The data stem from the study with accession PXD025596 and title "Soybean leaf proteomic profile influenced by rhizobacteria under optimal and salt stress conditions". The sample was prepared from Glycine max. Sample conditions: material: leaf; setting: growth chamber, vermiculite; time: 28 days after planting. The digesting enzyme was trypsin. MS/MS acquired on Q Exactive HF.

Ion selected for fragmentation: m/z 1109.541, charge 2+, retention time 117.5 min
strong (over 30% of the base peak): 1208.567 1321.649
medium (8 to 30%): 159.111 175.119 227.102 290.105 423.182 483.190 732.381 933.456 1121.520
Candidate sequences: {"TSYGFDILLSSTNSPAFNAGR": "highly likely"}
Formula: C98H148N26O33
Backbone bonds with an ion: 5 of 20
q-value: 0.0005
Protein: Photosystem I P700 chlorophyll a apoprotein A2 (psaB, Q2PMU2)
Protein's organism: Glycine max
Precursor neutral mass: 2217.067 Da
Peaks accounted for:
* 175.119 = y1
* 732.381 = y7
* 933.456 = y9
* 1208.567 = y12
* 1321.649 = y13
* 483.190 = YGFD internal